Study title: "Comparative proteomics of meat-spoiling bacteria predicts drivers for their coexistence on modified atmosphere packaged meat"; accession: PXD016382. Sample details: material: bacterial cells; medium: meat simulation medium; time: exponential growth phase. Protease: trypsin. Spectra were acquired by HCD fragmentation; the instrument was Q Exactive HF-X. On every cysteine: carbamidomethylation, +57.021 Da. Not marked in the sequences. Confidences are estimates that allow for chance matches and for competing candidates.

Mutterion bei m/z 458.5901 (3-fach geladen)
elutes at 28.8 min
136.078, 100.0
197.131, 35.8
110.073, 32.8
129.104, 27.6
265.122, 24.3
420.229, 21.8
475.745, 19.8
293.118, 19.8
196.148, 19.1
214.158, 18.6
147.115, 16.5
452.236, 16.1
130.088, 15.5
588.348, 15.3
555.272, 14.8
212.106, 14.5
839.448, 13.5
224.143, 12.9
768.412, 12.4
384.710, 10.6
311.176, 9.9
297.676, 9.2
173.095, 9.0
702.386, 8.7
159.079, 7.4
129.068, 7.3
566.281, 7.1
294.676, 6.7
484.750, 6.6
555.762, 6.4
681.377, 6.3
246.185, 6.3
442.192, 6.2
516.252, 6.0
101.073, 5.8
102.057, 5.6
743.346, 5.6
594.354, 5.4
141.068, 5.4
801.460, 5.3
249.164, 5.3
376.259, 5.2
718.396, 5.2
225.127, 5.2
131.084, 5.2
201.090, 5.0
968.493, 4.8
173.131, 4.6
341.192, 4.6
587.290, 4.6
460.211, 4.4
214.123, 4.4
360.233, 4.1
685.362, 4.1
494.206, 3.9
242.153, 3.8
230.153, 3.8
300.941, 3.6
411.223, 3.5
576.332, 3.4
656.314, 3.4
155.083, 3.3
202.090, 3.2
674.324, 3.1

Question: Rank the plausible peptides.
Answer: TGTAEIVNPDTKK (confidence 90%)

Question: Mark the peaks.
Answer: 147.115 y1, 376.259 y3, 588.348 y5, 294.676 y5^2, 702.386 y6, 801.460 y7, 159.079 b2, 460.211 b5, 129.104 y1-H2O, 130.088 y1-NH3, 685.362 y6-NH3, 141.068 b2-H2O, 131.084 a2, 102.057 imm(E)
Probable co-eluting peptide: QLYEASSHPNVK, charge 3, m/z 458.24; its peaks: 242.153 b2, 246.185 y2, 681.377 y6, 768.412 y7, 839.448 y8, 968.493 y9